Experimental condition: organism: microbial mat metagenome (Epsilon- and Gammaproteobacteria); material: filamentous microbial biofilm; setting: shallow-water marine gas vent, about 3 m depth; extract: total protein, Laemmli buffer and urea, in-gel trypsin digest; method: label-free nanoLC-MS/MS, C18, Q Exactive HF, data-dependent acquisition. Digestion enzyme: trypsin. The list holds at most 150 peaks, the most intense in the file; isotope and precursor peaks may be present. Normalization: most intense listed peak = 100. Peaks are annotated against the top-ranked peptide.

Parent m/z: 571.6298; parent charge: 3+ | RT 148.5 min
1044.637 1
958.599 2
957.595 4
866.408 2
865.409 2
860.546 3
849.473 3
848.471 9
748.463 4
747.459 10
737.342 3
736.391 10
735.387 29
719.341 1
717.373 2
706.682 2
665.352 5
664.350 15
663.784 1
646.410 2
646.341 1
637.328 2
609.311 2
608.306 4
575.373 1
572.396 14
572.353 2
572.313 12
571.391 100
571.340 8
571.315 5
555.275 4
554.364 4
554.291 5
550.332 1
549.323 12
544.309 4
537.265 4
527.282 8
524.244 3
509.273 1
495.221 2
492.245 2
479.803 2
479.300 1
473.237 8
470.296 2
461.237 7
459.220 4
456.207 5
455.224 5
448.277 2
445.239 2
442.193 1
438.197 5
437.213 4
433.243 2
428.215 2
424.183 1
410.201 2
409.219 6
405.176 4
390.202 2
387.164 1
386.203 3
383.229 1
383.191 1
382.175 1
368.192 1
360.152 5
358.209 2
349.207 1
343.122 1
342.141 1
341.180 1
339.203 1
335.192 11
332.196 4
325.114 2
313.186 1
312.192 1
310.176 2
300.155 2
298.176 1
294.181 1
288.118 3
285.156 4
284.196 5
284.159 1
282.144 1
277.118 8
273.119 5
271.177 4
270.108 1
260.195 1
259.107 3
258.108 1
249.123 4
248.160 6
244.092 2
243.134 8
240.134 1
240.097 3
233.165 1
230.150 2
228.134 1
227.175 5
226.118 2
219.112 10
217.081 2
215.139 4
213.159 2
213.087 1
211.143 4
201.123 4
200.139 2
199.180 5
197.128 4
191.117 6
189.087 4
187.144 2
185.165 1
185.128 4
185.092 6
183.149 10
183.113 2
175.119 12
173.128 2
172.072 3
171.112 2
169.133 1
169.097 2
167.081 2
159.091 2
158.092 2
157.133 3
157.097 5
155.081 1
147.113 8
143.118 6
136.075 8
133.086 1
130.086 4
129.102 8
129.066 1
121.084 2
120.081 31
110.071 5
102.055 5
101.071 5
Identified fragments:
147.113 → y1
248.160 → y2
335.192 → y3
448.277 → y4
549.323 → y5
664.350 → y6
735.387 → y7
848.471 → y8
219.112 → b2
332.196 → b3
461.237 → b4
608.306 → b5
737.342 → b6
865.409 → b7
129.102 → y1-H2O
130.086 → y1-NH3
230.150 → y2-H2O
646.341 → y6-H2O
717.373 → y7-H2O
719.341 → b6-H2O
191.117 → a2
433.243 → a4
270.108 → internal-ADT-H2O
288.118 → internal-ADT
300.155 → internal-IAD
313.186 → internal-QIA
387.164 → internal-FEQ-H2O
390.202 → internal-LEF
405.176 → internal-FEQ
428.215 → internal-QIAD
101.071 → Imm-Q
102.055 → Imm-E
120.081 → Imm-F
121.084 → Imm-F isotope
609.311 → b5 isotope
665.352 → y6 isotope
736.391 → y7 isotope
849.473 → y8 isotope
866.408 → b7 isotope
Peptide matches: {"FALEFEQIADTLSTK": "near certain"}
PTMs: none
Precursor error: +0.4 ppm
Backbone bonds with an ion: 13 of 14
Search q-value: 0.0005
Neutral mass: 1711.868 Da